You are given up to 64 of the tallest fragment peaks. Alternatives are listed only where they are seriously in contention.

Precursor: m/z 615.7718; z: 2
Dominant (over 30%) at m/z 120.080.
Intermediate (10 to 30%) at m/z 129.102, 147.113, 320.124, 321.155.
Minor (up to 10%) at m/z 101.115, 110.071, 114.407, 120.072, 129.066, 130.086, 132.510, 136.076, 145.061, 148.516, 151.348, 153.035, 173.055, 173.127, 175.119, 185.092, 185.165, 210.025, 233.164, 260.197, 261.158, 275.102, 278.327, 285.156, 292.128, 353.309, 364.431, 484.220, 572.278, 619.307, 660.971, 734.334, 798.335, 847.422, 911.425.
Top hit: DGFIDM[+15.9949]M[+15.9949]ELK (almost certain, 99%)
Modified residues: oxidation on M6 and oxidation on M7 | Molecular formula: C52H83N11O19S2 | Error: -1.4 ppm | Cleavages seen: 5 of 9 | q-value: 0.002 | Precursor neutral mass: 1229.529 Da
Matched peaks: {"147.11": "y1", "260.20": "y2", "798.34": "y6", "911.43": "y7", "173.06": "b2", "320.12": "b3", "129.10": "y1-H2O", "130.09": "y1-NH3", "619.31": "y5-CH4SO", "734.33": "y6-CH4SO", "847.42": "y7-CH4SO", "145.06": "a2", "292.13": "a3", "233.16": "FI-CO internal", "261.16": "FI internal", "120.08": "Imm-F"}

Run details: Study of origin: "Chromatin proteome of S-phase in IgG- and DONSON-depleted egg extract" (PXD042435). Sample origin: Xenopus laevis. Conditions of this sample: material: egg extract replicating chromatin; fraction: band 10. Digestion enzyme: trypsin. Measurements were performed with Orbitrap Fusion Lumos as the instrument.